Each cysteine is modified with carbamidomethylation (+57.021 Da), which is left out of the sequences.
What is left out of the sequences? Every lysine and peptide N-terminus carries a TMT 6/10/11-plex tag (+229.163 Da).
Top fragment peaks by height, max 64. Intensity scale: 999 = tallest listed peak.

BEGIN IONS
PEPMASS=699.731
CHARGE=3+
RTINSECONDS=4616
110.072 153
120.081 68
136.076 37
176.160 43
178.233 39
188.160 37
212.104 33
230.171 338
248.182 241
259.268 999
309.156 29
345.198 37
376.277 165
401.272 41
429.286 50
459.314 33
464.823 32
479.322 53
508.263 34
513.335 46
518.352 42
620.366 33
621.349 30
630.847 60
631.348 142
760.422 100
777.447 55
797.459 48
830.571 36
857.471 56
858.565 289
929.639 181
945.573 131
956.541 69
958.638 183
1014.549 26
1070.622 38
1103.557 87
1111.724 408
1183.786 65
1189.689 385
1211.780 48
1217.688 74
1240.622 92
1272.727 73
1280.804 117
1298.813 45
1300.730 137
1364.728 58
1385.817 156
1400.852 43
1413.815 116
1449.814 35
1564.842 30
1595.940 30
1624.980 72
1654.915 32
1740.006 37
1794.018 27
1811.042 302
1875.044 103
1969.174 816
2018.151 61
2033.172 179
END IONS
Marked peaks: 376.277 -> y_1, 620.366 -> y_3, 345.198 -> b_1, 508.263 -> b_2, 621.349 -> b_3, 777.447 -> b_4, 1070.622 -> b_7, 1217.688 -> b_8, 1364.728 -> b_9, 459.314 -> y_2-CH4SO, 760.422 -> b_4-NH3, 857.471 -> b_5-NH3, 956.541 -> b_6-NH3, 1300.730 -> b_9-CH4SO, 1413.815 -> b_10-CH4SO, 1189.689 -> a_8, 120.081 -> imm F, 136.076 -> imm Y, 230.171 -> tag ion
Putative peptide: DYLRPVPFM[+15.9949]LPM[+15.9949]K
Confidence in the match: 0.90
Runners-up: -
Modifications: oxidation on M9 and oxidation on M12
Monoisotopic mass: 2096.1568 Da
From protein: ATP synthase subunit a (atpB, P37813)

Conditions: Source organism: Bacillus subtilis PY79. Sample conditions: strain: PY79; material: mature spores; extract: high pH reversed-phase peptide fraction; fraction: 7. Proteolysis: trypsin. For these measurements the instrument was Orbitrap Fusion.